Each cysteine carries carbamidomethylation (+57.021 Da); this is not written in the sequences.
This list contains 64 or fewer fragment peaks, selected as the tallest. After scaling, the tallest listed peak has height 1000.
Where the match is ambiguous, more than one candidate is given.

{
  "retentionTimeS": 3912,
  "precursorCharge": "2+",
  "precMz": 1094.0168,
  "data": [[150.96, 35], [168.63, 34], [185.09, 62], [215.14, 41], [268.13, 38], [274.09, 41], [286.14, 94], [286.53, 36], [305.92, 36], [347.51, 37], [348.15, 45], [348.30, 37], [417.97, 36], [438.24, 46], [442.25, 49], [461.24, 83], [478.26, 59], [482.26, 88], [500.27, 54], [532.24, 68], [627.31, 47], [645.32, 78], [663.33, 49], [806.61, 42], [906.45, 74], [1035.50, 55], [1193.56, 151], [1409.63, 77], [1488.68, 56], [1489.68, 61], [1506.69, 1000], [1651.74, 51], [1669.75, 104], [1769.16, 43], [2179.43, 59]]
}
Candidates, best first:
* LTTTTYPTDGTEGELETTTR, probability 0.90
Mods: none
Formula: C91H147N23O39
Mass error: -1.6 ppm
Matched intensity: 65%
Bonds covered: 8 of 19
Protein: arylamine N-acetyltransferase (A0A671XEL2)
Observed mass: 2186.019 Da
Interpreted peaks: b2 at 215.14; y4-17 at 461.24; y4 at 478.26; b5-18 at 500.27; b6-18 at 663.33; y8 at 906.45; y9 at 1035.50; y11 at 1193.56; y13 at 1409.63; y14-18 at 1488.68; y14-17 at 1489.68; y14 at 1506.69; y15-18 at 1651.74; y15 at 1669.75

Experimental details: The analysed material came from Sparus aurata. Label-free shotgun proteomics of gilthead seabream liver to characterise the hepatic stress response. Three separate trials (overcrowding, repeated net handling with air exposure, and hypoxia) each compared a control group with a challenged group in triplicate tanks, with two fish sampled per tank. Conditions of this sample: material: liver; trial: overcrowding; time: 54 days. enzyme=trypsin. The spectra were recorded on Q Exactive.